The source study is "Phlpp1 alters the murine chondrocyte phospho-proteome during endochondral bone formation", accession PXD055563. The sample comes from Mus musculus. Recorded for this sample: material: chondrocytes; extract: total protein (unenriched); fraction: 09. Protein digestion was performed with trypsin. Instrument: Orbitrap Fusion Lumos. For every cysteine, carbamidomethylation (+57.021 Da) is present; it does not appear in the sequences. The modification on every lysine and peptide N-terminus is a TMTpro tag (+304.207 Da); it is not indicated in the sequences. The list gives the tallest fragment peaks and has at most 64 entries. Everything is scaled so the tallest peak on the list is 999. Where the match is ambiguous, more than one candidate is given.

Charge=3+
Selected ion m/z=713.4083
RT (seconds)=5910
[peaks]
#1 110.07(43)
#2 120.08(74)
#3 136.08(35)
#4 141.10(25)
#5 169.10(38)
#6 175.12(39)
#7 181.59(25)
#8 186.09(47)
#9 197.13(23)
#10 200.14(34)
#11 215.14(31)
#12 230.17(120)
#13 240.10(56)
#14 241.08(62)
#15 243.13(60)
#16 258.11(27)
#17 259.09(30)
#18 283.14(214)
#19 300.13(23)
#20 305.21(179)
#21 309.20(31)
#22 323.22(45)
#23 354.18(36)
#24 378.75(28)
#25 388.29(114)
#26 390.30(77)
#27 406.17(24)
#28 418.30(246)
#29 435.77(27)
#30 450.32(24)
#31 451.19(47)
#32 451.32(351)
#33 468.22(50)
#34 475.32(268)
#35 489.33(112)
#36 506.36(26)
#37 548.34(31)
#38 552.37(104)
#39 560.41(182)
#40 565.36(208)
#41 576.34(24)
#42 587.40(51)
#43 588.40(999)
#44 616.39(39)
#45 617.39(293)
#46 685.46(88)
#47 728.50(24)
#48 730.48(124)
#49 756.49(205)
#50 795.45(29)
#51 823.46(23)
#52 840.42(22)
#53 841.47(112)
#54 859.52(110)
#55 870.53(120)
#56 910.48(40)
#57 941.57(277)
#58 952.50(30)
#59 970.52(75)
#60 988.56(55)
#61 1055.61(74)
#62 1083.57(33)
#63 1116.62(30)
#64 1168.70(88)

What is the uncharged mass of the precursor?
Applying (m/z − 1.00728) × 3 yields 2137.203 Da.

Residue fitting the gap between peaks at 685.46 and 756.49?
It works out to 71.03, which fits alanine (A) (residue mass 71.04).

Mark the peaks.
[(451.32, "y1"), (565.36, "y2"), (841.47, "y4"), (970.52, "y5"), (418.30, "b1"), (475.32, "b2"), (588.40, "b3"), (685.46, "b4"), (756.49, "b5"), (870.53, "b6"), (941.57, "b7"), (1055.61, "b8"), (1168.70, "b9"), (548.34, "y2-NH3"), (823.46, "y4-H2O"), (952.50, "y5-H2O"), (390.30, "a1"), (560.41, "a3"), (728.50, "a5"), (141.10, "int. PA-CO"), (169.10, "int. PA"), (186.09, "int. AN"), (215.14, "int. LE-CO"), (241.08, "int. EE-H2O"), (243.13, "int. LE"), (259.09, "int. EE"), (283.14, "int. PAN"), (300.13, "int. NAN"), (354.18, "int. PANA"), (468.22, "int. PANAN"), (120.08, "imm F"), (305.21, "tag ion")]

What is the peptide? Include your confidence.
IGLPANANLEEFNK
Probability: 99%

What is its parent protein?
CCA tRNA nucleotidyltransferase 1, mitochondrial (Trnt1, Q8K1J6), residues 267 to 280.